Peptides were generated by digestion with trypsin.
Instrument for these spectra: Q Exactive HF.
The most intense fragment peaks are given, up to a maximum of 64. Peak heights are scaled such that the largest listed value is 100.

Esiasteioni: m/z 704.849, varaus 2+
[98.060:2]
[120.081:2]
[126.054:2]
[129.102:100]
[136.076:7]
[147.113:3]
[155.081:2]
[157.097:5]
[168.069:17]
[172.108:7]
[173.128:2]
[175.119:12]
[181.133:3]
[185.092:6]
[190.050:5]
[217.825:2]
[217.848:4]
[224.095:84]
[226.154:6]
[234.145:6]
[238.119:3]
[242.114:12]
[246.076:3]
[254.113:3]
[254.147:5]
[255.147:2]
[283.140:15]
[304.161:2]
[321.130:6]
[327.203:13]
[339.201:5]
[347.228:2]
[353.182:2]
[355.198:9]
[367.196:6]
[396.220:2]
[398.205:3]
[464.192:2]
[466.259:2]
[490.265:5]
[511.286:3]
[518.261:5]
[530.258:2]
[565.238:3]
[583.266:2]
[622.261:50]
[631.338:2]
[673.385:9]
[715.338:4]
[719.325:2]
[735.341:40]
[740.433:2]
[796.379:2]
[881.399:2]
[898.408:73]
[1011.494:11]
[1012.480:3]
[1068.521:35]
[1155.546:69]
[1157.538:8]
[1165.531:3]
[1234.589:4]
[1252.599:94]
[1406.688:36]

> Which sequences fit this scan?
[Carbamidomethyl]-VPSGLYLGTC[Carbamidomethyl]ER
Certainty: 0.90
Other candidates: n/a

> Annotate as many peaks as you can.
175.12 -> y1+, 304.16 -> y2+, 464.19 -> y3+, 565.24 -> y4+, 622.26 -> y5+, 735.34 -> y6+, 898.41 -> y7+, 1011.49 -> y8+, 1068.52 -> y9+, 1155.55 -> y10+, 1252.60 -> y11+, 157.10 -> b1+, 254.15 -> b2+, 398.21 -> b4+, 511.29 -> b5+, 1234.59 -> b11+, 129.10 -> a1+, 226.15 -> a2+, 185.09 -> PS internal, 242.11 -> PSG internal, 355.20 -> PSGL internal, 518.26 -> PSGLY internal, 136.08 -> Y immonium

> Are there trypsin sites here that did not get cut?
It has none.

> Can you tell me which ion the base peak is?
m/z 129.102 represents a1+, namely the first residue (V), charge 1+, minus CO.

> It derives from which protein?
Basement membrane-specific heparan sulfate proteoglycan core protein (Hspg2, Q05793), residues 1147 to 1158.